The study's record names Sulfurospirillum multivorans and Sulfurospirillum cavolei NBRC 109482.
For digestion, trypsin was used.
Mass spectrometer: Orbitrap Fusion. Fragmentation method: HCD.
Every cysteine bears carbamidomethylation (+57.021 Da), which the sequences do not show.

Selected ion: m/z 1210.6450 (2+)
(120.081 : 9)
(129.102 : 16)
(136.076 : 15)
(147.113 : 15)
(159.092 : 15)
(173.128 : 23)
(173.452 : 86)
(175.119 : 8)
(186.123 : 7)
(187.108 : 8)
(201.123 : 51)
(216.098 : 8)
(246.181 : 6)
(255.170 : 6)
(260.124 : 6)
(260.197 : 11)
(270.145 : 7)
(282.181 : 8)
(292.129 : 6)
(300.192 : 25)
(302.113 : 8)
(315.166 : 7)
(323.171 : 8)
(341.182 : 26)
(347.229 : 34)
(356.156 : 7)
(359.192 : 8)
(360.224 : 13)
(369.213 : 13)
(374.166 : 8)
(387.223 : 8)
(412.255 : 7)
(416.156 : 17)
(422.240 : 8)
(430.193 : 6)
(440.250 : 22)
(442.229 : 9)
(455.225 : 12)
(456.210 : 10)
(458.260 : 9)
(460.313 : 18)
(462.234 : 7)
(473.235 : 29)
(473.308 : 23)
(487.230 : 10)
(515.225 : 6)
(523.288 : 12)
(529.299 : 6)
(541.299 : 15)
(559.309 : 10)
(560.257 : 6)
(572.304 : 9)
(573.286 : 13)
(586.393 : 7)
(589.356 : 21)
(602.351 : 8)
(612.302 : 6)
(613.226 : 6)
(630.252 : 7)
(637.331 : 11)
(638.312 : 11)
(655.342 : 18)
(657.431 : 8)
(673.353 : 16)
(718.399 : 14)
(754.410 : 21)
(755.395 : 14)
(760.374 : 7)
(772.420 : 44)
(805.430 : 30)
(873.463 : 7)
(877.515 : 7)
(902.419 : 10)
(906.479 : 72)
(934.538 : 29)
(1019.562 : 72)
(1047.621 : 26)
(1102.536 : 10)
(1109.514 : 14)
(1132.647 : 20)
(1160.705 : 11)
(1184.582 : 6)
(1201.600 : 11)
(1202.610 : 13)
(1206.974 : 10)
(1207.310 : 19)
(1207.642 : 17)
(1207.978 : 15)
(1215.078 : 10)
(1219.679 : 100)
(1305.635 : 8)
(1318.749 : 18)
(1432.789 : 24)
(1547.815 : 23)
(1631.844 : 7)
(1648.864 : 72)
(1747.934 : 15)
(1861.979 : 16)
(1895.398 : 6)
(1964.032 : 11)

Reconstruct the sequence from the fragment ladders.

The 2+ precursor ion, m/z 1210.6450, has neutral mass 2419.275 Da.

From the C-terminus, the y series, with water plus one proton (19.018) as its origin:
y1 147.113: +128.095 = K
y2 260.197: +113.084 = L/I
y3 347.229: +87.032 = S
y4 460.313: +113.084 = L/I
y5 589.356: +129.043 = E
y6 718.399: +129.043 = E
y7 805.430: +87.031 = S
y8 906.479: +101.049 = T
y9 1019.562: +113.083 = L/I
y10 1132.647: +113.085 = L/I
y11 1219.679: +87.032 = S
y12 1318.749: +99.070 = V
y13 1432.789: +114.040 = N
y14 1547.815: +115.026 = D
y15 1648.864: +101.049 = T
y16 1747.934: +99.070 = V
y17 1861.979: +114.045 = N
Mass difference, last y ion to MH+: 558.30 = a gap, left open

The b ions, taken from the N-terminus, build up from a proton (1.007):
b2 201.123: +200.116 = possibly L/I + S, or T + V
b3 300.192: +99.069 = V
b4 387.223: +87.031 = S
b5 458.260: +71.037 = A
b6 559.309: +101.049 = T
b7 673.353: +114.044 = N
b8 772.420: +99.067 = V
b9 873.463: +101.043 = T
b11 1102.536: +229.073 = possibly D + N
b12 1201.600: +99.064 = V

So far the sequence reads [200.116]VSATNVTDNVSLLTSEELSLK, with masses in place of the unread parts. Each L may be isoleucine.

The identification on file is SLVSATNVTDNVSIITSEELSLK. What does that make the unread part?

200.116 Da is SL, whose residues add up to 200.116.
The peptide's calculated mass is 2419.269 Da.

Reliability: 0.99
Annotated peaks: 147.11 is y(1), 260.20 is y(2), 347.23 is y(3), 460.31 is y(4), 589.36 is y(5), 718.40 is y(6), 805.43 is y(7), 906.48 is y(8), 1019.56 is y(9), 1132.65 is y(10), 1219.68 is y(11), 1318.75 is y(12), 1432.79 is y(13), 1547.82 is y(14), 1648.86 is y(15), 1747.93 is y(16), 1861.98 is y(17), 201.12 is b(2), 300.19 is b(3), 387.22 is b(4), 458.26 is b(5), 559.31 is b(6), 673.35 is b(7), 772.42 is b(8), 873.46 is b(9), 1102.54 is b(11), 1201.60 is b(12), 129.10 is y(1)-H2O, 1631.84 is y(15)-NH3, 282.18 is b(3)-H2O, 369.21 is b(4)-H2O, 440.25 is b(5)-H2O, 541.30 is b(6)-H2O, 655.34 is b(7)-H2O, 754.41 is b(8)-H2O, 755.40 is b(8)-NH3, 1184.58 is b(12)-NH3, 173.13 is a(2), 187.11 is VS internal, 216.10 is TN internal, 260.12 is SAT internal, 315.17 is TNV internal, 359.19 is VSAT internal, 374.17 is SATN internal, 430.19 is NVTD internal, 1202.61 is b(12) isotope
Likely also present: WDNVDSDNGEQILGGYAILNVK, charge 2, m/z 1210.59; its peaks: 246.18 is y(2), 302.11 is b(2), 360.22 is y(3), 416.16 is b(3), 473.31 is y(4), 515.23 is b(4), 586.39 is y(5), 630.25 is b(5), 657.43 is y(6), 877.52 is y(8), 934.54 is y(9), 1047.62 is y(10), 1160.71 is y(11)